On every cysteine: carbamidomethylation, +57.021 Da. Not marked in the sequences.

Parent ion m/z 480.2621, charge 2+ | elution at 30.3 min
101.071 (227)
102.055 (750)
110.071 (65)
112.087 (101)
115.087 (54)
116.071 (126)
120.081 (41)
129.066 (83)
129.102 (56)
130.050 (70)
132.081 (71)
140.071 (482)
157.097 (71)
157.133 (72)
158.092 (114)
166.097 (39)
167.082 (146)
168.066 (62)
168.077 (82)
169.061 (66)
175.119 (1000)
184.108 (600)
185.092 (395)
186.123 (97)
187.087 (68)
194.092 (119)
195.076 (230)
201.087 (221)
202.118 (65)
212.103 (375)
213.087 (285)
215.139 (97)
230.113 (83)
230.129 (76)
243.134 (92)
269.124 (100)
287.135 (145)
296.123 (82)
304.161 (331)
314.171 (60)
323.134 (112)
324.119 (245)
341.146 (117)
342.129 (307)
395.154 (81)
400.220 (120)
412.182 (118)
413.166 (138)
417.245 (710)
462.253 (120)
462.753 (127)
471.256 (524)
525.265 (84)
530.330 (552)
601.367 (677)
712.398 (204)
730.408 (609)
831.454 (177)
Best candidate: QTEALLER
How sure: 99%
PTMs: none
Precursor mass error: +1.3 ppm
Explained intensity: 67%
Bonds covered: 7 of 7
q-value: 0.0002
Order not shown by the fragments: none
Explained peaks: y1 = 175.119, Imm-E = 102.055, y3 = 417.245, y5 = 601.367, y6 = 730.408, y4 = 530.330, precursor-18^2 = 471.256, b2-18 = 212.103, y2 = 304.161, b3-17 = 342.129, b2-17 = 213.087, a1 = 101.071, internal EA = 201.087, y6-18 = 712.398, y7 = 831.454, y2-17 = 287.135, b4-17 = 413.166, y3-17 = 400.220, b4-18 = 412.182, b3-18 = 341.146, y1-17 = 158.092, Imm-R-17 = 112.087, internal LE-28 = 215.139, internal LE = 243.134, b5-18 = 525.265, b2 = 230.113, a2 = 202.118, internal EAL = 314.171

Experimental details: Sampled organism(s): Synechococcus elongatus PCC 7942 = FACHB-805. The sample: strain: PCC 7942; material: isolated thylakoid membranes; genotype: wild type; medium: BG11; treatment: growth light (40 µmol photons m-2 s-1); time: 14 days. The proteins underwent trypsin digestion. Which instrument? Q Exactive.